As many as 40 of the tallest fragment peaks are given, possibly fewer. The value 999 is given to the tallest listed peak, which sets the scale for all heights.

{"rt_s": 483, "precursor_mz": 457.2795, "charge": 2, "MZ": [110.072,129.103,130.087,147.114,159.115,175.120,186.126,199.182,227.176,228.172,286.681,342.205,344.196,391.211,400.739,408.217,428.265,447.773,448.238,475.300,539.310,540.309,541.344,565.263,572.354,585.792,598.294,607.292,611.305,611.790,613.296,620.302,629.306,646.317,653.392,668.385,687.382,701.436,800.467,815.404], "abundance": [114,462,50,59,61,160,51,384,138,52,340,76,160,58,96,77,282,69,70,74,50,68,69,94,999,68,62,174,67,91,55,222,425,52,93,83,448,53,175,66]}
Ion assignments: [(175.120, "y1 +R"), (475.300, "y4 +AKT"), (572.354, "y5 +P"), (286.681, "y5++"), (687.382, "y6 +D"), (344.196, "y6++"), (800.467, "y7 +L"), (400.739, "y7++"), (227.176, "b2 +IL"), (342.205, "b3 +D"), (199.182, "a2")]
Suggested sequence: ILDPAKTR
How sure: 98%
Competing matches: none found
Modified residues: none | Elemental formula: C40H72N12O12 | Precursor error: +5.7 ppm | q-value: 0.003 | Species: Acididesulfobacillus acetoxydans

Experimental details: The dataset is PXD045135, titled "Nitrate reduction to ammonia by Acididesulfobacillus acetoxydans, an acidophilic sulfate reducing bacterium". The sample was taken from Acididesulfobacillus acetoxydans. The sample: strain: DSM 29876; material: cells; medium: anoxic basal medium with glycerol and yeast extract; time: mid-exponential phase; treatment: sulfate as electron acceptor (20 mM sulfate). The digestion used trypsin. The mass spectrometer used was Orbitrap Exploris 480, with HCD as the fragmentation method.